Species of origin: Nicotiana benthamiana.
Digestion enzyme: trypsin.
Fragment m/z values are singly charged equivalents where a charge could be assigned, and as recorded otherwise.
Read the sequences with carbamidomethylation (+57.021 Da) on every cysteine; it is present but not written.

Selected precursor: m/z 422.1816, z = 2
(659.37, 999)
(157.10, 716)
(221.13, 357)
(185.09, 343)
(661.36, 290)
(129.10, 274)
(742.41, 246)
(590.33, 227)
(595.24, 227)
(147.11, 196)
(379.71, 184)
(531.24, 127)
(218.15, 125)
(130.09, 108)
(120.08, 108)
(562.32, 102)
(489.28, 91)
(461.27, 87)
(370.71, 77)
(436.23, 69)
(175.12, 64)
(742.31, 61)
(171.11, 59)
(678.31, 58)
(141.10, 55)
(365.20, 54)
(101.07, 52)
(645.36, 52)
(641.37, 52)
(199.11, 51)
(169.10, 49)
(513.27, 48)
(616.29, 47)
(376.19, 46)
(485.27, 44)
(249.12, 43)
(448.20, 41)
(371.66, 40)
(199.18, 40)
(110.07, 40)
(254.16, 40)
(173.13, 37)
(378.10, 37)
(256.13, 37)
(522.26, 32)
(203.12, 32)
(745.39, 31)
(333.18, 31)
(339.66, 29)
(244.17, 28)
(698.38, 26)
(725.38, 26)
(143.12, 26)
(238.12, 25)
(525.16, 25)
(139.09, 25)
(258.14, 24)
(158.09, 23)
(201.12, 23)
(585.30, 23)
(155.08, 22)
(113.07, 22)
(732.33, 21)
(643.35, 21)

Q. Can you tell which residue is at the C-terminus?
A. Residue: lysine (K).

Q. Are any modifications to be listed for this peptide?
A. Yes. The peptide carries the following: oxidation on M3.

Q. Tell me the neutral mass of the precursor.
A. (m/z − 1.00728) × 2 = 842.349 Da.

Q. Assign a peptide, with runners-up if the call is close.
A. TFM[+15.9949]DDAK [firm, 99%]

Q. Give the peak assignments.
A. [(221.13, "a2"), (129.10, "y1-H2O"), (595.24, "y5"), (147.11, "y1"), (531.24, "y5-CH4SO"), (218.15, "y2"), (130.09, "y1-NH3"), (120.08, "imm(F)"), (742.31, "y6"), (678.31, "y6-CH4SO"), (249.12, "b2"), (448.20, "y4"), (371.66, "y6²⁺"), (378.10, "internal M[+15.9949]DD"), (333.18, "y3"), (339.66, "y6-CH4SO²⁺"), (525.16, "internal FM[+15.9949]DD"), (201.12, "y2-NH3")]

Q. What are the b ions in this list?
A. b2.

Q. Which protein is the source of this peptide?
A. Transcription elongation factor spt6 (LOC104249461, A0A1U7YJD0, Nicotiana sylvestris), residues 597 to 603; the same sequence is also encoded elsewhere (other genes: 2).

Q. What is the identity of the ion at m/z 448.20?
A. Identity of m/z 448.20: y4 - the last 4 residues (DDAK), charge 1+.

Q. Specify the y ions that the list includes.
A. y1, y2, y3, y4, y5 and y6.